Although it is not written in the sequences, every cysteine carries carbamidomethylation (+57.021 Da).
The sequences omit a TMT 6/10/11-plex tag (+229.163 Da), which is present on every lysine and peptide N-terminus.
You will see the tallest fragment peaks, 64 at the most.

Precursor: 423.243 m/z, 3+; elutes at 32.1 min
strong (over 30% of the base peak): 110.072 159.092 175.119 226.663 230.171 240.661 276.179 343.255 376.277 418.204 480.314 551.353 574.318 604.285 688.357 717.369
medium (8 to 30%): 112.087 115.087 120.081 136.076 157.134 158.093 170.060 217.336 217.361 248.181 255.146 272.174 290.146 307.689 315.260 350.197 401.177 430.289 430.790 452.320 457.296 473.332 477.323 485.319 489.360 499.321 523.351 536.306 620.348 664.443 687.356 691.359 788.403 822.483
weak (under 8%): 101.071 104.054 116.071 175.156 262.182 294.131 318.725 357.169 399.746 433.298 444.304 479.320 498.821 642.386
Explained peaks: 101.071 Imm-Q, 110.072 Imm-H, 112.087 Imm-R-NH3, 158.093 y1-NH3, 159.092 Imm-W, 175.119 y1, 230.171 whole tag, 240.661 b2(2+), 276.179 b3(2+), 290.146 y2, 294.131 y4-NH3(2+), 315.260 a1, 343.255 b1, 401.177 y3-NH3, 418.204 y3, 452.320 a2, 480.314 b2, 523.351 a3, 551.353 b3, 604.285 y4, 717.369 y5, 788.403 y6
Ranking:
1. LHALWQDR [very strong]
Mods: only the fixed ones
Calculated monoisotopic mass: 1266.7036 Da
Intensity explained: 59%
Backbone bonds with an ion: 7 of 7
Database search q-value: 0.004
Protein match: Nucleoporin NUP188 (Nup188, F1LRC6)
Position in protein: 988-995
Neutral mass: 1266.707 Da
Cleavage: one end was not made by the enzyme

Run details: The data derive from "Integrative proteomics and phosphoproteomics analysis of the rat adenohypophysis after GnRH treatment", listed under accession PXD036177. The sample comes from Rattus norvegicus. Sample details: material: adenohypophysis; multiplexed conditions: negative control and GnRH (gonadorelin) treated. The digesting enzyme was trypsin. The instrument in this experiment was Q Exactive HF; ions were fragmented by HCD.